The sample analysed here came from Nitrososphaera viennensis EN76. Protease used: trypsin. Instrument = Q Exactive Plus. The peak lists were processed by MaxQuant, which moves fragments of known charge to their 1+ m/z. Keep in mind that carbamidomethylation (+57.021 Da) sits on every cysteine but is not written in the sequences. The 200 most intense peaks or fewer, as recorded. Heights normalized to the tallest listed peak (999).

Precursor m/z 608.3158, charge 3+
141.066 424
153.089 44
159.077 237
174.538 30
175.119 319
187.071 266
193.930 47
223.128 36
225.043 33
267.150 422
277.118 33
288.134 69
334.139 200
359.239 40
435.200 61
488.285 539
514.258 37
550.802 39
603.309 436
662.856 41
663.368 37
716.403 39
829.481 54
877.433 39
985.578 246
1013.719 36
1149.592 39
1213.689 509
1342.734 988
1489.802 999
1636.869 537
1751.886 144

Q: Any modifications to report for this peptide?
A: No reportable modification.

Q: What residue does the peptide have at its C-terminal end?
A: R (arginine).

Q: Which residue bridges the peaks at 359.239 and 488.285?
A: The match is glutamate (E): gap 129.046, residue mass 129.043.

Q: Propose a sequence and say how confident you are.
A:
1) ADFFEIDRLIDELAR 0.99

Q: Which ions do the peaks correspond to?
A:
m/z 175.119: y1 +R
m/z 359.239: y3 +LA
m/z 488.285: y4 +E
m/z 603.309: y5 +D
m/z 829.481: y7 +LI
m/z 985.578: y8 +R
m/z 550.802: y9++ +D
m/z 1213.689: y10 +I
m/z 1342.734: y11 +E
m/z 1489.802: y12 +F
m/z 1636.869: y13 +F
m/z 1751.886: y14 +D
m/z 187.071: b2 +AD
m/z 334.139: b3 +F
m/z 662.856: y11-H2O++
m/z 159.077: a2
m/z 277.118: FE internal
m/z 514.258: EIDR internal

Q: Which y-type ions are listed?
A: y1, y3, y4, y5, y7, y8, y9, y10, y11, y12, y13 and y14.

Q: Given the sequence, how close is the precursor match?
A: We calculate m/z 608.3160, so the error is -0.3 ppm.

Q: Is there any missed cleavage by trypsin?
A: 1 skipped, after R8.